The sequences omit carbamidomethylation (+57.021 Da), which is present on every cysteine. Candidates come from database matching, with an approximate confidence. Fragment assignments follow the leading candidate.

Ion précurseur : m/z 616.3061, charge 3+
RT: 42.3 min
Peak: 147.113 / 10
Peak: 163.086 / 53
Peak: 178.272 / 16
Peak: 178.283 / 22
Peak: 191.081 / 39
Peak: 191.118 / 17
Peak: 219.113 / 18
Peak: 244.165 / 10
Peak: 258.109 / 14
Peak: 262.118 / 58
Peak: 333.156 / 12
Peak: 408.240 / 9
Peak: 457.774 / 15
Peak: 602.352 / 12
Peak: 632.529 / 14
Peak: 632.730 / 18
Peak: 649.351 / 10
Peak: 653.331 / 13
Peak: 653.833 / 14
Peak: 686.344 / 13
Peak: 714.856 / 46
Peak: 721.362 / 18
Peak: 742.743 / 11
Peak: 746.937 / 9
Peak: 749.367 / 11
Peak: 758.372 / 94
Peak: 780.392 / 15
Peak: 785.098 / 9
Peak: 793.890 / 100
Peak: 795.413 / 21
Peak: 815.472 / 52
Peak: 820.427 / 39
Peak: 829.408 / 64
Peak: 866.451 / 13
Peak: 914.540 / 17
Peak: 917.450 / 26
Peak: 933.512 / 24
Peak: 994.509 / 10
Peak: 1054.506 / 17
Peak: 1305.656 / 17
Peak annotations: y1 +K at 147.11, y6 at 795.41, y7 +A at 866.45, y8 +Q at 994.51, y11 +PDV at 1305.66, y11^2+ at 653.33, b2 +[Carbamyl]-VD at 258.11, y11^2+ iso1 at 653.83
Leading candidate: [Carbamyl]-VDVNAPDVQAPDWHLK, 0.35

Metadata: The study's record names Homo sapiens and Mus musculus. Experimental condition: genotype: JMJD5 wild type. The sample was digested using trypsin. For these measurements the instrument was Orbitrap Fusion Lumos and fragmentation was done by HCD.